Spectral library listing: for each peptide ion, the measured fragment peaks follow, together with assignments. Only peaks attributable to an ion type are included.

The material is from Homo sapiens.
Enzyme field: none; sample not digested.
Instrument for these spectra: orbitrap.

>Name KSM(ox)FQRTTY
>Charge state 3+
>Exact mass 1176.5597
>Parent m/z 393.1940
84.0813=69% [imm K-NH3]
101.0716=6% [imm Q]
101.1076=2% [a(1)]
112.0872=3% [imm R-NH3]
120.0808=35% [imm F]
136.0756=100% [imm Y]
182.0809=36% [y(1)]
198.1237=2% [b(2)-H2O]
216.1336=1% [b(2)]
283.1293=1% [y(2)]
299.1714=3% [b(3)-CH4SO]
345.1607=1% [b(3)-H2O]
363.1681=7% [b(3)]
448.2266=2% [b(7)²⁺]
498.7455=1% [b(8)²⁺]
510.2402=2% [b(4)]
540.2780=17% [y(4)]
651.3056=7% [y(5)-NH3]
668.3354=5% [y(5)]
794.3927=4% [b(6)]
815.3956=1% [y(6)]
877.4230=25% [b(7)-H2O]
978.4785=8% [b(8)-H2O]
Chance of being right: 0.99

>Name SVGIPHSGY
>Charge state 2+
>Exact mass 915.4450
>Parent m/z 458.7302
72.0814=13% [imm V]
86.0970=23% [imm L/I]
110.0711=3% [imm H]
136.0756=10% [imm Y]
143.1179=5% [internal GI-CO]
159.1127=100% [a(2)]
171.1125=1% [internal GI]
182.0813=3% [y(1)]
187.1076=20% [b(2)]
207.1245=3% [internal PH-CO]
225.0984=1% [internal HS]
235.1189=32% [internal PH]
244.1288=11% [b(3)]
322.1516=4% [internal PHS]
379.1707=2% [internal PHSG]
405.2247=4% [internal GIPH]
445.1857=2% [y(4)-H2O]
463.1923=7% [y(4)]
542.2354=12% [y(5)-H2O]
560.2454=54% [y(5)]
712.3441=2% [y(7)-H2O]
730.3523=15% [y(7)]
Chance of being right: 0.99

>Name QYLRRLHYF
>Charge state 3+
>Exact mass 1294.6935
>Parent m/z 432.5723
101.0715=7% [a(1)]
110.0717=24% [imm H]
112.0869=1% [imm R-NH3]
120.0810=76% [imm F]
136.0755=100% [imm Y]
166.0859=17% [y(1)]
329.1487=7% [y(2)]
350.2060=1% [b(5)-H2O²⁺]
350.6976=6% [b(5)-NH3²⁺]
407.2394=1% [b(6)-NH3²⁺]
415.7519=2% [b(6)²⁺]
426.5643=4% [p-H2O³⁺]
475.2727=5% [b(7)-H2O²⁺]
557.3019=6% [b(8)-NH3²⁺]
565.8130=7% [b(8)²⁺]
717.4104=6% [b(5)]
813.4691=6% [b(6)-NH3]
830.4937=2% [b(6)]
939.5608=49% [a(7)]
950.5338=63% [b(7)-NH3]
967.5558=59% [b(7)]
1004.5765=6% [y(7)]
1167.6382=11% [y(8)]
1295.7004=28% [p]
Chance of being right: 0.99

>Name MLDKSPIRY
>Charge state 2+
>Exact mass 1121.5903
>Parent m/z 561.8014
84.0813=40% [imm K-NH3]
86.0970=36% [imm L/I]
88.0400=1% [imm D]
104.0532=38% [imm M]
112.0869=1% [imm R-NH3]
136.0755=38% [imm Y]
182.0808=11% [y(1)]
185.0927=2% [internal SP]
217.1366=92% [a(2)]
229.1175=2% [internal LD]
244.1293=19% [internal DK]
321.1564=2% [y(2)-NH3]
331.1621=2% [internal DKS]
338.1832=2% [y(2)]
360.1577=11% [b(3)]
373.7159=2% [y(6)-NH3²⁺]
439.7379=9% [y(7)²⁺]
471.2665=4% [b(8)²⁺]
548.3191=69% [y(4)]
552.7959=3% [p-H2O²⁺]
575.2825=8% [b(5)]
617.3372=4% [y(5)-H2O]
635.3506=90% [y(5)]
763.4432=72% [y(6)]
861.4397=3% [y(7)-NH3]
878.4678=100% [y(7)]
991.5475=11% [y(8)]
Chance of being right: 0.99